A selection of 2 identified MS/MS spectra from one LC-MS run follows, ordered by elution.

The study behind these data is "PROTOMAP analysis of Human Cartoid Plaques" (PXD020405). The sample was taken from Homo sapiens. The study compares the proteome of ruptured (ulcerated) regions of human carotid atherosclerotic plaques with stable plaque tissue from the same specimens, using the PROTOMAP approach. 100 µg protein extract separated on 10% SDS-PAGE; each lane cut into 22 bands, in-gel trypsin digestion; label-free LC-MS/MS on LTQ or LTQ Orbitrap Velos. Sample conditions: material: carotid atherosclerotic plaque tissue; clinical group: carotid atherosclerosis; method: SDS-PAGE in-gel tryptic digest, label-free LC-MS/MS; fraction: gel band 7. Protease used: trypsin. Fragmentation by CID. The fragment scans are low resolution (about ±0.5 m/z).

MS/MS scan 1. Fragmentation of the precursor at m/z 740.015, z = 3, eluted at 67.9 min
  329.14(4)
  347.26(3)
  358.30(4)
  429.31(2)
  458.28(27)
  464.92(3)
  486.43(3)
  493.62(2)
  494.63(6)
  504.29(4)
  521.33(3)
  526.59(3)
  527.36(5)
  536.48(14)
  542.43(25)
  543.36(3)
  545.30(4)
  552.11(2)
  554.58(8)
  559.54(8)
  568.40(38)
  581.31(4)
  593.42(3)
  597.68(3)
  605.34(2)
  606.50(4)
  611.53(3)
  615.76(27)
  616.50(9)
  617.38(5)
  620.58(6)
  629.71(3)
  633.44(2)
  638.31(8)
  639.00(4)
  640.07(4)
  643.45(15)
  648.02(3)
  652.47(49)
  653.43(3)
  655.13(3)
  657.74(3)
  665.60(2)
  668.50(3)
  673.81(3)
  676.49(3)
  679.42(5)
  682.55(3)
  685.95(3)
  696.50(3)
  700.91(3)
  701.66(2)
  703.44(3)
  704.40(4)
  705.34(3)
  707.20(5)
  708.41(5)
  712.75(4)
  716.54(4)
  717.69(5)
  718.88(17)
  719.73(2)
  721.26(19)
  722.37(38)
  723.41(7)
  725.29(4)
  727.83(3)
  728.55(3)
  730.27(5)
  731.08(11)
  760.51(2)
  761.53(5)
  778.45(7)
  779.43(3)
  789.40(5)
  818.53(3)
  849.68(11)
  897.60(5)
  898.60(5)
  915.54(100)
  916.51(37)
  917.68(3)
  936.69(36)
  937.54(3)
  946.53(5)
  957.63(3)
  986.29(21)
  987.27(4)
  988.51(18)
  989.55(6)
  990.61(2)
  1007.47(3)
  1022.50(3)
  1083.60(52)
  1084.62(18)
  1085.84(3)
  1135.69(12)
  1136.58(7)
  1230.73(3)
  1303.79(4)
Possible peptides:
1. C[+57.0215]SVC[+71.0371]KEPIM[+15.9949]PAPGQEETVR (prob. 90%)
Order not shown by the fragments: C1-S2, K5-E6, P7-I8, P10-A11, E16-V18
Labelled peaks: b_3-18 = 329.14; b_3 = 347.26; y_3-17 = 358.30; y_8(2+) = 458.28; y_4 = 504.29; b_4 = 521.33; y_10(2+) = 542.43; b_9(2+) = 568.40; y_11(2+) = 615.76; y_5 = 633.44; b_11-18(2+) = 643.45; b_11(2+) = 652.47; b_12(2+) = 700.91; y_13(2+) = 721.26; y_6 = 761.53; b_6 = 778.45; b_6 isotope = 779.43; y_7 = 818.53; y_15(2+) = 849.68; y_8 = 915.54; y_8 isotope = 916.51; y_16(2+) = 936.69; y_17(2+) = 986.29; b_8 = 988.51; b_8 isotope = 989.55; b_18(2+) = 1022.50; y_10 = 1083.60; y_10 isotope = 1084.62; b_9 = 1135.69; b_9 isotope = 1136.58; y_11 = 1230.73

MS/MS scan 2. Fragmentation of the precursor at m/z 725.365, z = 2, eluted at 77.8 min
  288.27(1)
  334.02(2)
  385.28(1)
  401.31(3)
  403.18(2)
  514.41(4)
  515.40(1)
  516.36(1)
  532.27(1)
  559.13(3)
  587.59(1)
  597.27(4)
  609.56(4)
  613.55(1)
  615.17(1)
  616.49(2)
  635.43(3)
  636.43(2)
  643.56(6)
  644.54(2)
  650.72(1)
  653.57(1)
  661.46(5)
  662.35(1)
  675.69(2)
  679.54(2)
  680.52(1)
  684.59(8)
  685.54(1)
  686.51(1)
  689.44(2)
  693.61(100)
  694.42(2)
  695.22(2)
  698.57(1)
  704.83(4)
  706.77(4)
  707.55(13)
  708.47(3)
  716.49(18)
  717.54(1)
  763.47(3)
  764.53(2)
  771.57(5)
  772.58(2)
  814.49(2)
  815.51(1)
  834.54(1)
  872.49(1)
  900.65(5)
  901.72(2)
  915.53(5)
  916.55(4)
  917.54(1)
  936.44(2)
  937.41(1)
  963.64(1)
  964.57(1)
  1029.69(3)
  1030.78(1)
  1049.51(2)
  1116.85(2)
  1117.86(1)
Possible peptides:
1. [+27.9949]-GM[+15.9949]TSEEKEILIR (prob. 85%)
Order not shown by the fragments: G1-M2, L10-R12
Labelled peaks: y_3 = 401.31; y_4 = 514.41; y_4 isotope = 515.40; y_9(2+) = 559.13; y_10(2+) = 609.56; y_5 = 643.56; y_5 isotope = 644.54; parent-18(2+) = 716.49; y_6 = 771.57; y_6 isotope = 772.58; y_7 = 900.65; y_7 isotope = 901.72; y_8 = 1029.69; y_8 isotope = 1030.78; y_9 = 1116.85; y_9 isotope = 1117.86